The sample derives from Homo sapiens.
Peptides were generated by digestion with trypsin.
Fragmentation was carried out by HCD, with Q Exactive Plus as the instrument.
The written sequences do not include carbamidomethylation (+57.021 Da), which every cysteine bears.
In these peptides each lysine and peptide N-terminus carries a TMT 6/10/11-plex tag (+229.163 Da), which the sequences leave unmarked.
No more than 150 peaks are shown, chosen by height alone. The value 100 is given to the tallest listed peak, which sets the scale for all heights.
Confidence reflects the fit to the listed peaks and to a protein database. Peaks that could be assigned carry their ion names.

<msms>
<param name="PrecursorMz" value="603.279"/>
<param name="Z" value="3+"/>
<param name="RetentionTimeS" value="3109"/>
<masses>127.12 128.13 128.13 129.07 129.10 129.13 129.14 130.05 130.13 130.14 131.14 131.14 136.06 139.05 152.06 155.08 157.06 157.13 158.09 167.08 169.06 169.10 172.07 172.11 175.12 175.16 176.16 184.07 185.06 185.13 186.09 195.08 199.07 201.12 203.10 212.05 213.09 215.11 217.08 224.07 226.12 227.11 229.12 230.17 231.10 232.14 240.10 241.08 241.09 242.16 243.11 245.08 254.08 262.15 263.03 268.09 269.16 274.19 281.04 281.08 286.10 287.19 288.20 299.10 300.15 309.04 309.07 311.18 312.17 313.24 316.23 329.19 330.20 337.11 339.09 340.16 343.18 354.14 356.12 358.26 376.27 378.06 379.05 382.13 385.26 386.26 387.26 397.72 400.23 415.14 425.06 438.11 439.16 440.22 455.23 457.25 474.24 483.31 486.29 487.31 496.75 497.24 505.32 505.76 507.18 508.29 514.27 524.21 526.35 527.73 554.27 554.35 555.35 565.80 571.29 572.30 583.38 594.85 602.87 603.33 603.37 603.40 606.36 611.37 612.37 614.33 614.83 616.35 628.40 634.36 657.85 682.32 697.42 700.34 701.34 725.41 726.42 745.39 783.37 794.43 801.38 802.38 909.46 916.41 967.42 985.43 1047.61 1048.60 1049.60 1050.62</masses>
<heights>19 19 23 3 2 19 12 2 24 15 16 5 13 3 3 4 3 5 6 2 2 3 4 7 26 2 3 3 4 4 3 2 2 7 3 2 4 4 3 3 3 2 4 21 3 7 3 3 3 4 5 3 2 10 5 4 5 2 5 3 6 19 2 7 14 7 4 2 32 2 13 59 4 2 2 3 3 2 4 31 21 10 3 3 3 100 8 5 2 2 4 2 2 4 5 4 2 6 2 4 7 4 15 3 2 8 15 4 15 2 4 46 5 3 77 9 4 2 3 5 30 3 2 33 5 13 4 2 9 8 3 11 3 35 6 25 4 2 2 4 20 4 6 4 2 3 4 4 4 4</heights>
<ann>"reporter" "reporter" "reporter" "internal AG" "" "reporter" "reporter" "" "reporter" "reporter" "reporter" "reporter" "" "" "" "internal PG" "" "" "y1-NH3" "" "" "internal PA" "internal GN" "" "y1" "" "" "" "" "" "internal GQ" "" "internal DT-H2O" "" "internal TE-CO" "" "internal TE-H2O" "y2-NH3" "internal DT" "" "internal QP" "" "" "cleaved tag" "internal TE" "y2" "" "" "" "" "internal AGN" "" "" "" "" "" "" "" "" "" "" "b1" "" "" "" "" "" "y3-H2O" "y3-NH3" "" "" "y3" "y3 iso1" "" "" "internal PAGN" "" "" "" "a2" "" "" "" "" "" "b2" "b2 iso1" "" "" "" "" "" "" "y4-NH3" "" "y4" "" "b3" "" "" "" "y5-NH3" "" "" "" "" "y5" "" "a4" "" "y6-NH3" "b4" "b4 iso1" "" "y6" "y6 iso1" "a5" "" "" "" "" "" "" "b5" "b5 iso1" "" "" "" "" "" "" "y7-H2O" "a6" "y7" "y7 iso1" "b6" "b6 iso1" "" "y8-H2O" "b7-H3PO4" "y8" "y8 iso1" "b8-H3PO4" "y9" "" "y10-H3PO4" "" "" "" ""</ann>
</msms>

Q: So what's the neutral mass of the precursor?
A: It is 1806.815 Da, since (m/z − 1.00728) × 3 gives that value.

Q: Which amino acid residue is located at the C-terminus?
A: Residue: arginine (R).

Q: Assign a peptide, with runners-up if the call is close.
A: GVPAGNS[Phospho]DTEGGQPGR [99%]

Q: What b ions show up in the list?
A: b1, b2, b3, b4, b5 and b6.

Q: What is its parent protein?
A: Apoptotic chromatin condensation inducer in the nucleus (ACIN1, Q9UKV3), residues 832 to 847.

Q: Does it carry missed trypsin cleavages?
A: There are none.

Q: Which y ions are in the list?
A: y1, y2, y3, y4, y5, y6, y7, y8 and y9.